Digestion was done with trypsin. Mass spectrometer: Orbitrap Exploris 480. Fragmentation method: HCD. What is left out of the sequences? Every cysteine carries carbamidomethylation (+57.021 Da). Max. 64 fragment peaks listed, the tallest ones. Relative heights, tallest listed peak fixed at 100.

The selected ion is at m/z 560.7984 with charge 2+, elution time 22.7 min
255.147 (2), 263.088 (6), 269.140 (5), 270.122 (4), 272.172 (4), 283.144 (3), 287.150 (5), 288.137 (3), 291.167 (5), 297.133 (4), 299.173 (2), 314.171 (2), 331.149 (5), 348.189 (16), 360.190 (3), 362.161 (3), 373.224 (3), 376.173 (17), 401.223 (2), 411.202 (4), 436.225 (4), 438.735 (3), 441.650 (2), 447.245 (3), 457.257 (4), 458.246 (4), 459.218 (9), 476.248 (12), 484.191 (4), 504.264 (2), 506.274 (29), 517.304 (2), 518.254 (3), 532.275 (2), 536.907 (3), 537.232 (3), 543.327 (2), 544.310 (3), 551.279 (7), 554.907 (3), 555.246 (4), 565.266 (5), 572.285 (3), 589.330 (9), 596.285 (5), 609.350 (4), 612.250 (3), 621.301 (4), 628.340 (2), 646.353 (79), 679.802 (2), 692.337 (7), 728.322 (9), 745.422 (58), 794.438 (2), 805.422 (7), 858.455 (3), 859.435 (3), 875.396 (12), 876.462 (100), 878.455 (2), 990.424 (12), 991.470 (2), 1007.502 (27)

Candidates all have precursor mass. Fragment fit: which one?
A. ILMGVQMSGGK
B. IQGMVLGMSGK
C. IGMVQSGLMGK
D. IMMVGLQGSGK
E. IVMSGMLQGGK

Final answer: D, IMMVGLQGSGK. Matched b and y ions per candidate: 3 for A, 4 for B, 3 for C, 10 for D and 2 for E.

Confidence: 0.99
Marked peaks: 876.46 -> y9; 646.35 -> y7; 745.42 -> y8; 1007.50 -> y10; 376.17 -> b3; 348.19 -> y4; 476.25 -> y5; 589.33 -> y6; 459.22 -> y5-NH3; 263.09 -> internal MM; 291.17 -> y3; 288.14 -> internal MVG; 438.74 -> y9++; 859.44 -> y9-NH3; 858.46 -> y9-H2O; 401.22 -> internal MVGL; 299.17 -> internal GLQ; 628.34 -> y7-H2O